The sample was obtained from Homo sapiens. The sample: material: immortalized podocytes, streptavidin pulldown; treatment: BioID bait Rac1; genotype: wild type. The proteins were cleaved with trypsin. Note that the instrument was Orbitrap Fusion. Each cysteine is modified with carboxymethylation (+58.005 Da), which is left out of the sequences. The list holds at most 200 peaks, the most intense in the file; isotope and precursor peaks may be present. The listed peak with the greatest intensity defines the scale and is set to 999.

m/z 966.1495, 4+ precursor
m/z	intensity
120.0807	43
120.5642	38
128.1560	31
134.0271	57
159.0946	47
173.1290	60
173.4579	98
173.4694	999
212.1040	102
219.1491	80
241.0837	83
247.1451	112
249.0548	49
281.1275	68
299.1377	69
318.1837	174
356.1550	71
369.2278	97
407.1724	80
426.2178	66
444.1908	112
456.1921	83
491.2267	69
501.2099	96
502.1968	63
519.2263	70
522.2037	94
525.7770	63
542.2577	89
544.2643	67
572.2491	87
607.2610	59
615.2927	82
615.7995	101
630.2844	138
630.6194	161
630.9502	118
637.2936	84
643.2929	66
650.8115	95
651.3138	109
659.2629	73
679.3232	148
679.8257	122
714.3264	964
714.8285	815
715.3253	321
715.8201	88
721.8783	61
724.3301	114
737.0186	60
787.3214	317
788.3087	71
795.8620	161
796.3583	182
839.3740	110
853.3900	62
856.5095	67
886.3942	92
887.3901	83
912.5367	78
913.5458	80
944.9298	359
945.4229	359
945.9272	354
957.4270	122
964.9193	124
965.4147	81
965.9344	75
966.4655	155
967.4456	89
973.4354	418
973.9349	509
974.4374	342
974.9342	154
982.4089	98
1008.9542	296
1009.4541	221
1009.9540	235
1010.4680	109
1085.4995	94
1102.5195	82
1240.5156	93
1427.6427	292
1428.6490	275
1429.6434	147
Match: FVAYNEEEEEEDCSLAGPNSYPGSTGAAVGAHDACR
Assignment confidence: 99%
Other contenders: none in contention
PTMs: only the fixed ones; Formula: C160H233N43O65S2; Monoisotopic mass: 3860.5690 Da; Bonds covered: 20 of 35; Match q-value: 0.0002; Order taken from the database: F1-V2, Y4-E6, E11-L15, P18-N19, P22-G23, S24-T25, G26-A27, G30-A31, A34-R36
Fragment assignments: immonium F = 120.08; internal-PN = 212.10; a2 = 219.15; b2 = 247.15; internal-CS = 249.05; internal-PNS-H2O = 281.13; internal-PNS = 299.14; b3 = 318.18; y3 = 407.17; y4 = 522.20; y19 3+ = 630.28; y19 3+ iso1 = 630.62; y19 3+ iso2 = 630.95; y13 2+ = 637.29; y5 = 659.26; y15 2+ = 714.33; y15 2+ iso1 = 714.83; y15 2+ iso2 = 715.33; b6 = 724.33; y7 = 787.32; y16 2+ = 795.86; y16 2+ iso1 = 796.36; y17 2+ = 839.37; b7 = 853.39; y8 = 886.39; y8 iso1 = 887.39; y19 2+ = 944.93; y9 = 957.43; y20 2+ = 973.44; y20 2+ iso1 = 973.93; y20 2+ iso2 = 974.44; y20 2+ iso3 = 974.93; b8 = 982.41; y21 2+ = 1008.95; y21 2+ iso1 = 1009.45; y21 2+ iso2 = 1009.95; y11 = 1085.50; b10 = 1240.52; y15 = 1427.64; y15 iso1 = 1428.65; y15 iso2 = 1429.64